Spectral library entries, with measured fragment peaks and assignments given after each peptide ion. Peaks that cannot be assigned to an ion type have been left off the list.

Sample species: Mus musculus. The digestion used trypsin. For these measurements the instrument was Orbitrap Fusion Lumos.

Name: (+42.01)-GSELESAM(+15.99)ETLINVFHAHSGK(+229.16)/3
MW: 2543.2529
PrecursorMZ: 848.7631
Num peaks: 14
120.081 48 Imm-F
169.061 12 b2-H2O
187.072 23 b2
230.171 100 tag ion
298.104 77 b3-H2O
316.114 60 b3
376.276 55 y1
429.198 18 b4
433.298 26 y2
520.331 56 y3
657.389 52 y4
728.427 42 y5
865.484 27 y6
1012.555 21 y7
Posterior probability: 99%

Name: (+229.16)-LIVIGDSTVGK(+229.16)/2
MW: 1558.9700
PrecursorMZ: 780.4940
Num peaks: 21
201.124 4 TV internal
213.160 2 IV internal
230.171 100 tag ion
315.260 20 a1
343.255 43 b1
376.277 31 y1
428.344 10 a2
433.298 23 y2
456.339 35 b2
527.412 4 a3
532.367 8 y3
555.408 28 b3
633.415 4 y4
668.492 7 b4
720.446 12 y5
840.539 7 b6
892.495 15 y7
927.572 3 b7
1005.578 10 y8
1104.648 5 y9
1217.733 4 y10
Posterior probability: 99%

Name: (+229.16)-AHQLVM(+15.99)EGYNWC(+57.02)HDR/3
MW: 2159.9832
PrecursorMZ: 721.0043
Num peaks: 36
136.076 7 Imm-Y
159.092 6 Imm-W
175.119 18 y1
219.637 4 b2^2
230.170 32 tag ion
253.094 4 HD internal
266.125 4 HQ internal
273.213 6 a1
283.666 100 b3^2
290.146 5 y2
298.097 5 C(+57.02)H internal
301.208 18 b1
331.695 3 b4-NH3^2
334.108 3 M(+15.99)EG internal
340.209 28 b4^2
389.743 6 b5^2
410.177 5 y3-NH3
410.272 12 a2
427.205 11 y3
438.267 66 b2
463.261 4 b6^2
538.329 9 a3
566.326 50 b3
570.210 6 y4-NH3
587.236 15 y4
651.412 5 a4
679.410 22 b4
773.316 16 y5
778.478 11 b5
870.335 4 y6-NH3
887.360 13 y6
1050.421 9 y7
1107.443 17 y8
1236.486 14 y9
1319.523 18 y10-CH4SO
1418.591 6 y11-CH4SO
Posterior probability: 99%

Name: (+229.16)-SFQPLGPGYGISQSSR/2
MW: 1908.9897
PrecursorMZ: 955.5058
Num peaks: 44
120.081 10 Imm-F
136.076 6 Imm-Y
155.082 10 GP internal
158.093 8 y1-NH3
175.119 27 y1
212.103 9 GPG internal
216.098 11 SQ internal
230.171 81 tag ion
245.125 6 y2-NH3
262.152 6 y2
268.166 5 PLG internal
289.208 30 a1
303.131 7 SQS internal
317.203 86 b1
318.145 6 PGY internal
332.157 6 y3-NH3
349.184 10 y3
375.167 16 GPGY internal
436.276 47 a2
446.261 9 b2-H2O
464.271 71 b2
477.243 5 y4
488.252 8 PGYGI internal
564.274 15 y5
564.335 58 a3
592.330 100 b3
689.383 10 b4
734.380 14 y7
774.471 14 a5
802.467 19 b5
859.487 23 b6
897.447 5 y8
1013.563 6 b8
1034.491 8 y10-NH3
1051.517 30 y10
1090.527 7 y11-H2O
1091.512 10 y11-NH3
1108.539 36 y11
1221.620 13 y12
1233.645 5 b10
1300.663 13 y13-H2O
1318.676 73 y13
1429.716 7 y14-NH3
1593.803 9 y15
Posterior probability: 99%

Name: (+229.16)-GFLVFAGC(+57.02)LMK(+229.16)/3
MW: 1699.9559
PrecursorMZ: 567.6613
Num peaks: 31
120.081 71 Imm-F
133.043 17 Imm-C(cam)
190.065 3 GC(+57.02)-CO internal
191.118 6 FA-CO internal
218.060 6 GC(+57.02) internal
219.113 8 FA internal
230.171 39 tag ion
276.135 2 FAG internal
287.192 6 b1
289.097 2 AGC(+57.02) internal
331.143 3 GC(+57.02)L internal
359.250 2 y1-NH3
376.276 57 y1
406.266 5 a2
434.261 27 b2
507.317 69 y2
519.350 10 a3
547.345 64 b3
618.418 14 a4
620.401 28 y3
646.413 100 b4
765.487 7 a5
780.432 5 y4
793.482 36 b5
836.519 2 a6
837.453 13 y5
864.519 12 b6
908.489 3 y6
921.540 11 b7
1053.574 3 a8
1081.569 4 b8
Posterior probability: 99%

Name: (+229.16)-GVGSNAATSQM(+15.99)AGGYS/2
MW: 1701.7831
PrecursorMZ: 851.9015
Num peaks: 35
136.076 67 Imm-Y
171.077 9 TS-H2O internal
186.088 6 NA internal
189.087 5 TS internal
191.085 12 M(+15.99)A-CO internal
216.098 12 SQ internal
219.080 17 M(+15.99)A internal
230.170 23 tag ion
251.103 7 y2-H2O
269.114 10 y2
276.102 9 QM(+15.99) internal
287.192 14 b1
308.125 4 y3-H2O
333.124 6 M(+15.99)AGG internal
358.266 15 a2
386.261 17 b2
443.282 10 b3
502.318 4 a4
530.315 15 b4
616.362 14 a5
626.347 7 b5-H2O
644.357 86 b5
687.400 30 a6
715.394 100 b6
758.436 17 a7
786.432 89 b7
859.484 11 a8
869.468 11 b8-H2O
887.479 42 b8
946.515 7 a9
956.500 10 b9-H2O
974.511 16 b9
1074.574 7 a10
1084.557 5 b10-H2O
1102.570 12 b10
Posterior probability: 99%